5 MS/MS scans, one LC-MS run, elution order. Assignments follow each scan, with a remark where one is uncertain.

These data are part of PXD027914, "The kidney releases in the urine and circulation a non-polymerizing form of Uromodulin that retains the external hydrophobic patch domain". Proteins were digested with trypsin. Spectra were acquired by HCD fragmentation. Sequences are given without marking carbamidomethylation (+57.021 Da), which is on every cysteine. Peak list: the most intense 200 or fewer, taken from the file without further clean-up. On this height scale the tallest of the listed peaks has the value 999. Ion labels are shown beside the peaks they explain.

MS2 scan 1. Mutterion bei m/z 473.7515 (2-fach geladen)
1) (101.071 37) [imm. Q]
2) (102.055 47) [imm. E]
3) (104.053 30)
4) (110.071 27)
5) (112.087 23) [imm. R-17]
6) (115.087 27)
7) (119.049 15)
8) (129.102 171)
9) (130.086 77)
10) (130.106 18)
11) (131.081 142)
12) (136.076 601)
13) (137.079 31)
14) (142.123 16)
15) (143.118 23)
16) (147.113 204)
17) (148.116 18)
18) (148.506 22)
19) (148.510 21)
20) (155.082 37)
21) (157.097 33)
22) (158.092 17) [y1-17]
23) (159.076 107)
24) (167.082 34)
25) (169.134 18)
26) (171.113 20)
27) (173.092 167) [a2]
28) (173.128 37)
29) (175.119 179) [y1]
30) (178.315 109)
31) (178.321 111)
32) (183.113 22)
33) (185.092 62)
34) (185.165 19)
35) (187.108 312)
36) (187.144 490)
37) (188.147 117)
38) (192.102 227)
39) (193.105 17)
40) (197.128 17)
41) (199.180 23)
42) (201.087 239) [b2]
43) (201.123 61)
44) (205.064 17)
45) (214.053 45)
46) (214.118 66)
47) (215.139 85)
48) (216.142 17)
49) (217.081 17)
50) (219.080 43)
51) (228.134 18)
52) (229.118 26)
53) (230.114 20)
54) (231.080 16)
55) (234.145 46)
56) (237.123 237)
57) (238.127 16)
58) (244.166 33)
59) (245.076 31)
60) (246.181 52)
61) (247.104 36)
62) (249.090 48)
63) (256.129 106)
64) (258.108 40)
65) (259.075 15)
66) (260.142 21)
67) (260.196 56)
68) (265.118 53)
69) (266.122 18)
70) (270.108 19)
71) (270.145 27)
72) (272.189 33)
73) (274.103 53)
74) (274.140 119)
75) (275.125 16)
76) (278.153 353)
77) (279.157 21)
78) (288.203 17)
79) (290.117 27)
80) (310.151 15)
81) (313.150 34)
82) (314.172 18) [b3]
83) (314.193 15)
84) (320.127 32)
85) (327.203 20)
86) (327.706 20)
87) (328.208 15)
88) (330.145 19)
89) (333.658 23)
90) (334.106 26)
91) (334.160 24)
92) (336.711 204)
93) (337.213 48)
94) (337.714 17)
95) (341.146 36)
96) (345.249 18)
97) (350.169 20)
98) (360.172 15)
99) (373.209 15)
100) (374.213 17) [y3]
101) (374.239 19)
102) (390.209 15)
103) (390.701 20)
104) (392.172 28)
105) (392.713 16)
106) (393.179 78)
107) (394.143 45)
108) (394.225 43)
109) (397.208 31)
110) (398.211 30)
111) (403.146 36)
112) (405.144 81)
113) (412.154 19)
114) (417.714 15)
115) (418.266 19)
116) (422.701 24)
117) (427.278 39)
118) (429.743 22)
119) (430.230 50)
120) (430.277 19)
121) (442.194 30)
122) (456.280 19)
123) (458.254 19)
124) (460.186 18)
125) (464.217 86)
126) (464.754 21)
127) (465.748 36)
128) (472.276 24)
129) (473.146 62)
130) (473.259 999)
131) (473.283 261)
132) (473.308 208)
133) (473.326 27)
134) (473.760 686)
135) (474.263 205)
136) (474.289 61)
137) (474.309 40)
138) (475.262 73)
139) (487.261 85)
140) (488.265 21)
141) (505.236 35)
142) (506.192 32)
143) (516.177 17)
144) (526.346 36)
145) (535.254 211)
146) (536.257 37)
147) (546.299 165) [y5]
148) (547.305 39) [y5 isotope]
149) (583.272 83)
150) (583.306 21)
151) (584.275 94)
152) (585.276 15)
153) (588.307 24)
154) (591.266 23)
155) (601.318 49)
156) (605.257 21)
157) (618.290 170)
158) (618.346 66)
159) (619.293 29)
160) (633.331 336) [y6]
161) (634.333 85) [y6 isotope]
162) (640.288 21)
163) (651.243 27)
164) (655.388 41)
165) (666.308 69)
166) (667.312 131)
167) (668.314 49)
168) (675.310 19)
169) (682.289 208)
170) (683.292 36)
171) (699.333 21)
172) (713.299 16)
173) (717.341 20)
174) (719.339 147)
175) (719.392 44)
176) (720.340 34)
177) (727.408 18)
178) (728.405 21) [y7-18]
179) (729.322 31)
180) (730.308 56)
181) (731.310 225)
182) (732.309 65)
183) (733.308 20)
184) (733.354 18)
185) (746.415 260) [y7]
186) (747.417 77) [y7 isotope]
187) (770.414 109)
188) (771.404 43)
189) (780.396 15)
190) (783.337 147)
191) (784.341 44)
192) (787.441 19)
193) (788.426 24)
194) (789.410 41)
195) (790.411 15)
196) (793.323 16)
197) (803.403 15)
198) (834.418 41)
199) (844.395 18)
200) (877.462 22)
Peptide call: AELSATQAR
Confidence in the match: 60%
Alternatives: none
Measured neutral mass: 945.488 Da
Probably mixed in: HHAQGVSLTPSGAR (3+, m/z 473.25): b2 275.13, y4 390.21, y5 487.26, y6 588.31, b7 717.34, y8 788.43

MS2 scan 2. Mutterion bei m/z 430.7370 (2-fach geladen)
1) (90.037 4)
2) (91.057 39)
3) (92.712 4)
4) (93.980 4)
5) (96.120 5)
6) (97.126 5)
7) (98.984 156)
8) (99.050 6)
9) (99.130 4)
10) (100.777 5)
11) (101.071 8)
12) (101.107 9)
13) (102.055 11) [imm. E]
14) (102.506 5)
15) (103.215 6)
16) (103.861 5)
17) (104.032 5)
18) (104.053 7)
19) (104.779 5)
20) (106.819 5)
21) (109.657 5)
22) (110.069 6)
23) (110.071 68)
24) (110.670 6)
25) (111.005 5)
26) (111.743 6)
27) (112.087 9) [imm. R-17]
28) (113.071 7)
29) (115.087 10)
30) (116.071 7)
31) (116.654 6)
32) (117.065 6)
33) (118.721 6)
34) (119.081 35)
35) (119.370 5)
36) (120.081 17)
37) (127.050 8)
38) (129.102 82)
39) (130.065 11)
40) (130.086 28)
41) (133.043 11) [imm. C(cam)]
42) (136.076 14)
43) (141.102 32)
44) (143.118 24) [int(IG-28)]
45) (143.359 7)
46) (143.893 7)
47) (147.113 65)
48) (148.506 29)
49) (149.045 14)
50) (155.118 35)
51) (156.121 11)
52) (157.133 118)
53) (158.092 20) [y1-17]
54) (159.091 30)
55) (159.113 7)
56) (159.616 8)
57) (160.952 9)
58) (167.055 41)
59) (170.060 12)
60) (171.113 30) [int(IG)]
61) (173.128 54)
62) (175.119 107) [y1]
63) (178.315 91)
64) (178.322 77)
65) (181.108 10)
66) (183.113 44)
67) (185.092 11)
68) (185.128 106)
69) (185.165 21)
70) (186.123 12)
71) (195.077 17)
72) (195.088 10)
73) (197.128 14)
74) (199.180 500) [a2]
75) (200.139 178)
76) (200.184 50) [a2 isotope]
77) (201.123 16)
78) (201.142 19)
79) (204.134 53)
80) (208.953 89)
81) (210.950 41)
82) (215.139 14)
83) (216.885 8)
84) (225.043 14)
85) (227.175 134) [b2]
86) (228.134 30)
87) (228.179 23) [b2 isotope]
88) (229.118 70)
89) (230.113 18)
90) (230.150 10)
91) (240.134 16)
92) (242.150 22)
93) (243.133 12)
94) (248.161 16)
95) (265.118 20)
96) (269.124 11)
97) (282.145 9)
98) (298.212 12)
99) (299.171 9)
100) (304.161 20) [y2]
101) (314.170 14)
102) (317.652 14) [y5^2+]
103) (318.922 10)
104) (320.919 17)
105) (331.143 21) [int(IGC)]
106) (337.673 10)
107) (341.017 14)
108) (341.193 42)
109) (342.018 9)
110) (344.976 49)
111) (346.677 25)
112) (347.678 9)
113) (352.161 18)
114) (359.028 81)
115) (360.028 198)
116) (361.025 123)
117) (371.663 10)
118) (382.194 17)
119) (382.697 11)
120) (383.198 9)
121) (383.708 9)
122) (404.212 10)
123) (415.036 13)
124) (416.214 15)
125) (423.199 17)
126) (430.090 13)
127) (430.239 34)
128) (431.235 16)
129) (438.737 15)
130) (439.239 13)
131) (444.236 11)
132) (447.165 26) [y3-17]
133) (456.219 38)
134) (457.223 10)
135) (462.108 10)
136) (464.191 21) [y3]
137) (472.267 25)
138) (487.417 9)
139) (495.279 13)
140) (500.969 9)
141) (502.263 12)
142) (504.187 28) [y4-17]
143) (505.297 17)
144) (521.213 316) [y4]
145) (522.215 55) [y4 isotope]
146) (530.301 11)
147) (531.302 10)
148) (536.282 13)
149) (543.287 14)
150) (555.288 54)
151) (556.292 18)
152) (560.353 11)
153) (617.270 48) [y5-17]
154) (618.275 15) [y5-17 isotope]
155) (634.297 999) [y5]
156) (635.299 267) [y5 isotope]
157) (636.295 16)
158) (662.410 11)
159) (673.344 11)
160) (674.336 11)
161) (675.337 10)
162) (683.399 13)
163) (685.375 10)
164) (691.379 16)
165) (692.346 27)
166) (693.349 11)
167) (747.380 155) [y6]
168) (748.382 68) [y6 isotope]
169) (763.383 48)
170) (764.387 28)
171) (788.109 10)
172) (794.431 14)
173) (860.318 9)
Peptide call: IIIGCER
Confidence in the match: 95%
Alternatives: none
PTMs: only the fixed ones
Measured neutral mass: 859.459 Da
Probably mixed in: NIAIIAHVDHGK (3+, m/z 429.91): y1 147.11, y2 204.13, b2 228.13, b3 299.17, y3 341.19, y4 456.22, y5 555.29, y6 692.35, y7 763.38

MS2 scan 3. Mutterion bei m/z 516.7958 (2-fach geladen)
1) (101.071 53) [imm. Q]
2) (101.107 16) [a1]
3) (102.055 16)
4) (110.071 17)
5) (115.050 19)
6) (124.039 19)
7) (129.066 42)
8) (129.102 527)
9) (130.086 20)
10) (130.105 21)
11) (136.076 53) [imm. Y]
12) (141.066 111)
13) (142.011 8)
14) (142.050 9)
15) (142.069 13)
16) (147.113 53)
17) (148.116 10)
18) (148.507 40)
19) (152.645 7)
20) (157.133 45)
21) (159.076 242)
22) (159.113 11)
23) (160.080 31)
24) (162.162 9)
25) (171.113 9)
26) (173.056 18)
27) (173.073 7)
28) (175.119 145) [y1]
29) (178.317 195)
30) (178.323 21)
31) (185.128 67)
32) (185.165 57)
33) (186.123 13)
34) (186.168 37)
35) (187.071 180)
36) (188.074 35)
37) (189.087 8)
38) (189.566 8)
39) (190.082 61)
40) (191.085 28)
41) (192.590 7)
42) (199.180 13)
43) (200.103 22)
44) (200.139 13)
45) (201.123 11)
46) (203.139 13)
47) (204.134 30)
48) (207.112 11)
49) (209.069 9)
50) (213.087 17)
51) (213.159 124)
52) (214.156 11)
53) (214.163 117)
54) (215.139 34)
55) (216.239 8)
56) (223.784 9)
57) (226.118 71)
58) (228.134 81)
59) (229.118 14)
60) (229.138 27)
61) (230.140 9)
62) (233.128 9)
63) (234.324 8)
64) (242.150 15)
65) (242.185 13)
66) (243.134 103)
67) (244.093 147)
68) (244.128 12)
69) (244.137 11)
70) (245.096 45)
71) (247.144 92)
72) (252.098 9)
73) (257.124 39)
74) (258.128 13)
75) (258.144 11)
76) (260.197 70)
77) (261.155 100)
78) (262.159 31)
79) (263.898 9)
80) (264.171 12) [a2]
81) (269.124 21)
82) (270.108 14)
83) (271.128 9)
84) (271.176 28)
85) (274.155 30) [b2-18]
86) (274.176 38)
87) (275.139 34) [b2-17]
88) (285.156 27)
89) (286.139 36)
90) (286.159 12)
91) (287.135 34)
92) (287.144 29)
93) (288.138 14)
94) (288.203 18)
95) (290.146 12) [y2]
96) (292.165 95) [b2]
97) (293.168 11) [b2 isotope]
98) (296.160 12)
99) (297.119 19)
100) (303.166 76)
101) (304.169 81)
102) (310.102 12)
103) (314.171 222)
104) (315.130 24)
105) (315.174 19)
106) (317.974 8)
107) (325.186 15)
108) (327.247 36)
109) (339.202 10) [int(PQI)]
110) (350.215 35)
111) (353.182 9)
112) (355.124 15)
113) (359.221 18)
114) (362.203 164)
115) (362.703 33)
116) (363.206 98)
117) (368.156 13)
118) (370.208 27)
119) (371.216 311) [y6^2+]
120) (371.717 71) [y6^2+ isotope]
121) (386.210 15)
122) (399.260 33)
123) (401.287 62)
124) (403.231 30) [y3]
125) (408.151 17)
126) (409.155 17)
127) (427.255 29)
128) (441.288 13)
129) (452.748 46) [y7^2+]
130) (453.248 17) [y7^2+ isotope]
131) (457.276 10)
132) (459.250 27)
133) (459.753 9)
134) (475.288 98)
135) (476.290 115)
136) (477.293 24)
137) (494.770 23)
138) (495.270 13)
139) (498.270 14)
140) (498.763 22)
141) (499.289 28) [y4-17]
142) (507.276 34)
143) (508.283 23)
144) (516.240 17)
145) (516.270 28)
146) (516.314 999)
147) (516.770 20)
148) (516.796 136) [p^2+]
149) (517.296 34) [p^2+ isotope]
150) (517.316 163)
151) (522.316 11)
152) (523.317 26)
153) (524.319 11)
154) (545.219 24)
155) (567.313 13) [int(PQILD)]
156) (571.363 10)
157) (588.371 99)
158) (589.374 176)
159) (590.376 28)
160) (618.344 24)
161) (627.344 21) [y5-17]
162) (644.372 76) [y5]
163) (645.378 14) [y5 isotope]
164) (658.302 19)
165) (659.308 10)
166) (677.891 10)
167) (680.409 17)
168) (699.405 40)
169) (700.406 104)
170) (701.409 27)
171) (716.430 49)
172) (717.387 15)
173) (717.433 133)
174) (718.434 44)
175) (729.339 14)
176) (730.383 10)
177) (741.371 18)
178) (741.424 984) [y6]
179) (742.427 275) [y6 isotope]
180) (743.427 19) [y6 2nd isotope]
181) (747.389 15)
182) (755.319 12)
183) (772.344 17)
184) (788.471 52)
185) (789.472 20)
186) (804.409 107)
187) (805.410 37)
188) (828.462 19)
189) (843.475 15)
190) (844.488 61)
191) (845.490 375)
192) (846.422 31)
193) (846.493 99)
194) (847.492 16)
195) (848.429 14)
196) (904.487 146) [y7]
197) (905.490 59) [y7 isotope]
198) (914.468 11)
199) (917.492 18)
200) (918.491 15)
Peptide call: KYPQILDR
Confidence in the match: 70%
Alternatives: none
Measured neutral mass: 1031.577 Da
Probably mixed in: GEGAQLLTGGK (2+, m/z 515.78): y1 147.11, b2 187.07, y2 204.13, b3 244.09, y3 261.16, b4 315.13, y4 362.20, y5 475.29, y6 588.37, y7 716.43, y9 844.49

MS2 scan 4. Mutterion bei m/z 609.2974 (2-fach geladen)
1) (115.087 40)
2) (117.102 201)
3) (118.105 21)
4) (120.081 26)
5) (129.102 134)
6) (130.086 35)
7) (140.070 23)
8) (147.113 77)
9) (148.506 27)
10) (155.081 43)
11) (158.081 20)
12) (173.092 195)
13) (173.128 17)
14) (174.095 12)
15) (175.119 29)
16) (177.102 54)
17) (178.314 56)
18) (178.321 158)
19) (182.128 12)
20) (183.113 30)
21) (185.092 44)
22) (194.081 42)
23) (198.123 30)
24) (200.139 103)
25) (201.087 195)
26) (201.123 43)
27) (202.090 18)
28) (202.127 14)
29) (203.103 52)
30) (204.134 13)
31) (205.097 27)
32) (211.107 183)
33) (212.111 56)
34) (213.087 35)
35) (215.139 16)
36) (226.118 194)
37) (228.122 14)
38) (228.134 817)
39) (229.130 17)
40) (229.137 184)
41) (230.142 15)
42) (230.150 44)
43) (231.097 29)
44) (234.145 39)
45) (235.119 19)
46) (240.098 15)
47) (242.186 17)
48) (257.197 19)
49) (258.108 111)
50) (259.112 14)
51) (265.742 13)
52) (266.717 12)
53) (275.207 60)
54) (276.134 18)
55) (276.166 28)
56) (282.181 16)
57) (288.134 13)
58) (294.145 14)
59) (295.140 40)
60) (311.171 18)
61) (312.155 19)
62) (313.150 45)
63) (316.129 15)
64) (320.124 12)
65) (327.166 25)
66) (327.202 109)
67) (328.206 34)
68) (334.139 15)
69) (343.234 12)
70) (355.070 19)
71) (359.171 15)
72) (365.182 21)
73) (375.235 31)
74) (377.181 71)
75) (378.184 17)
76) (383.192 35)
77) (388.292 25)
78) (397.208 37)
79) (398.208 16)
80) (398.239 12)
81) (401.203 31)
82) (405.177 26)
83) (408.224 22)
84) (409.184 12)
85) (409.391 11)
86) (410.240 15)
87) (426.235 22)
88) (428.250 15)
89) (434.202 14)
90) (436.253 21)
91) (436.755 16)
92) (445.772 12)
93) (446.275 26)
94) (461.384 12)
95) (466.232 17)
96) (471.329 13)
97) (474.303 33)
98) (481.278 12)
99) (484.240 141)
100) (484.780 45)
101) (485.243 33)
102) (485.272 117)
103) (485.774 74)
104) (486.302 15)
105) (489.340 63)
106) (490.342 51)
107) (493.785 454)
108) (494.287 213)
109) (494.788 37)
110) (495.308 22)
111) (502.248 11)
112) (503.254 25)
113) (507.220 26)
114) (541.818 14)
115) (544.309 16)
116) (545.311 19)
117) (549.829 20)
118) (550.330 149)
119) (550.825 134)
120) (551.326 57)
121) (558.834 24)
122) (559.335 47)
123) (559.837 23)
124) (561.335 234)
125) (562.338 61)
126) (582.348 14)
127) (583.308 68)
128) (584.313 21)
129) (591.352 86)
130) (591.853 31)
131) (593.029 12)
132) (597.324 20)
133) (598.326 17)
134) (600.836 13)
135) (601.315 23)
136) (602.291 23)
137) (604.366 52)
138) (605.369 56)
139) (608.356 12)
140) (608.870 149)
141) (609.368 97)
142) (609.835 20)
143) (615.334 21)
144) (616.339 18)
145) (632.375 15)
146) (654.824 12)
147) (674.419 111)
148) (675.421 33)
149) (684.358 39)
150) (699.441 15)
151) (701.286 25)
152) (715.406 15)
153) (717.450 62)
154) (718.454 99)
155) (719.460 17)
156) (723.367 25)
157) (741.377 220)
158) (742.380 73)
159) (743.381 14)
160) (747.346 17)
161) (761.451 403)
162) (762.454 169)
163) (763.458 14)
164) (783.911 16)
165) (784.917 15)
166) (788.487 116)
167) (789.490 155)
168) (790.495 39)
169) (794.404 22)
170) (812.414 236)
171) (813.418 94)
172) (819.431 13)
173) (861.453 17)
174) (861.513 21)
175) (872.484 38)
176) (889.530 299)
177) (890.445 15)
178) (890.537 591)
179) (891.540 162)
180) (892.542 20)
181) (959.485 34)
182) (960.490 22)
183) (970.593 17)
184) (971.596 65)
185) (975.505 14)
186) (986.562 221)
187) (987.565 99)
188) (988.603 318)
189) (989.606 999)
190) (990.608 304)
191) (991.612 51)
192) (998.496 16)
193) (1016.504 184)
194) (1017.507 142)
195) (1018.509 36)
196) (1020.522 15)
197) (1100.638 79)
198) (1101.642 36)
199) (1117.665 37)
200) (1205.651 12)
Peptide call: no reliable match
Measured neutral mass: 1216.580 Da
Part of the spectrum fits: VQVTALDTLKK (2+, m/z 608.37): y1 147.11, b2 228.13, y2 275.21, b3 327.20, y3 388.29, b4 428.25, y4 489.34, y5 604.37, y6 717.45, y7 788.49, y8 889.53, y9 988.60

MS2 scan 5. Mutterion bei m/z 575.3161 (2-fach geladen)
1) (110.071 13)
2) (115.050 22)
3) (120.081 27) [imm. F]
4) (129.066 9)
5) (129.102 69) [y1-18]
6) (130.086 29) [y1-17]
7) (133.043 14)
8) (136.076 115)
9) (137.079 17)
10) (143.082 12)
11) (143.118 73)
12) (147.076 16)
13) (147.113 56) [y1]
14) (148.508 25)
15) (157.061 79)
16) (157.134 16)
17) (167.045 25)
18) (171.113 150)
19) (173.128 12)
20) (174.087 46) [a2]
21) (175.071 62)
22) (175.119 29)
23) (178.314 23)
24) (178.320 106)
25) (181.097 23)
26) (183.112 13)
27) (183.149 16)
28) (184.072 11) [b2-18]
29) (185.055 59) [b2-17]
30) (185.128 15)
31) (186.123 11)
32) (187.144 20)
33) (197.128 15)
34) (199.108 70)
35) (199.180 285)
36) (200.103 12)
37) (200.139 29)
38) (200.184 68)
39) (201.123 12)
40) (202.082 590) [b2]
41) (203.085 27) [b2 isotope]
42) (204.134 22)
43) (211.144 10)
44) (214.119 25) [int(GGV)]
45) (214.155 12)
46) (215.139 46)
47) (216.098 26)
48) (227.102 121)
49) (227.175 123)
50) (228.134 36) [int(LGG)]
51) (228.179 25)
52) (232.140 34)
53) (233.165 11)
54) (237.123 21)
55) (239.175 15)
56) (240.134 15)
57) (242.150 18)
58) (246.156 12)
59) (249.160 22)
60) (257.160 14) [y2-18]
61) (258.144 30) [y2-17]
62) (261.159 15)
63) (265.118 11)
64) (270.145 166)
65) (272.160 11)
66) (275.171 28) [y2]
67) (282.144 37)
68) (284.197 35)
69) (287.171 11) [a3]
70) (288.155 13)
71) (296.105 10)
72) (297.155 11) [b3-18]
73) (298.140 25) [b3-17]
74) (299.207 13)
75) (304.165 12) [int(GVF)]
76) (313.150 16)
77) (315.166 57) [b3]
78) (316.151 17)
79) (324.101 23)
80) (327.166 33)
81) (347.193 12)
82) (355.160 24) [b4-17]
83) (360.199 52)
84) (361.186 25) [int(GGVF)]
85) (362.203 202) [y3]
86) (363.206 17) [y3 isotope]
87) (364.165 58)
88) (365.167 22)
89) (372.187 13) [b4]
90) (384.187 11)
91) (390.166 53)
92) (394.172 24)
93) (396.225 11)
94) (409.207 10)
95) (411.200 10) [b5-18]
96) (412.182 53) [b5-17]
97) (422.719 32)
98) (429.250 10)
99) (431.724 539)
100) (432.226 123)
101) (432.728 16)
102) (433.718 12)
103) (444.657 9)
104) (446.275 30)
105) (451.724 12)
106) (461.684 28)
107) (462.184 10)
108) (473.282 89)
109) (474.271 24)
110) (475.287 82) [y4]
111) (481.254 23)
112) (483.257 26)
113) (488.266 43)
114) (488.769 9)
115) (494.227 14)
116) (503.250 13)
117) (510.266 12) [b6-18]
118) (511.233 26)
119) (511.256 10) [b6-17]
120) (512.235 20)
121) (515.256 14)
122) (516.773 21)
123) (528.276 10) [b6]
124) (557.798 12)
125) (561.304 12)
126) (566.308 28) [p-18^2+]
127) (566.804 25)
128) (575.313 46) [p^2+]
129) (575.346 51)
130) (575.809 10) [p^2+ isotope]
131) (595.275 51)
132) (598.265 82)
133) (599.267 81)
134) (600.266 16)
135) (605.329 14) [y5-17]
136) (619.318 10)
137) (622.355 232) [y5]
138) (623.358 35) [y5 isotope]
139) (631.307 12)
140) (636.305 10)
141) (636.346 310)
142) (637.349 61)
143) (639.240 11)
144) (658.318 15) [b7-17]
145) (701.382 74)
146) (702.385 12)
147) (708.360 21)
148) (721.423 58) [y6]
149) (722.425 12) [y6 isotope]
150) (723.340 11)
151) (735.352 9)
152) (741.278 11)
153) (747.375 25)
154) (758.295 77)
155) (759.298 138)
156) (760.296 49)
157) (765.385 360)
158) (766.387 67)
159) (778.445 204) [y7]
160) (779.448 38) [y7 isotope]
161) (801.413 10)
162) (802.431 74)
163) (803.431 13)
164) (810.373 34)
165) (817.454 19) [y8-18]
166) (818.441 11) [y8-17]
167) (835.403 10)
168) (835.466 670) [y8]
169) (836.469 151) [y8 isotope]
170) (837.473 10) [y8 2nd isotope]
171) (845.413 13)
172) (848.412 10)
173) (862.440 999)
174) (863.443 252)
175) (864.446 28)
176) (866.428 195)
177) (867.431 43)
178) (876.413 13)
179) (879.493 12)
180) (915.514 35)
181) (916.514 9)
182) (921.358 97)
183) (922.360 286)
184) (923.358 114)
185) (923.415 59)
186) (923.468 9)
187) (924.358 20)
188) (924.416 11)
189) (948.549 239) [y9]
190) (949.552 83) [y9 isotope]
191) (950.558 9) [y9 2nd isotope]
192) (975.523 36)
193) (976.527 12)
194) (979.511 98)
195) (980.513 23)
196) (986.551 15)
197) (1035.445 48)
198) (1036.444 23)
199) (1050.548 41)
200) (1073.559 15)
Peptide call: SNLGGVFISQK
Confidence in the match: 99%
Alternatives: none
PTMs: none
Measured neutral mass: 1148.618 Da
Probably mixed in: SSLPEYLQGR (2+, m/z 575.30): b2 175.07, y1 175.12, y2 232.14, b3 288.16, y3 360.20, y4 473.28, y5 636.35, y6 765.39, y7 862.44, y8 975.52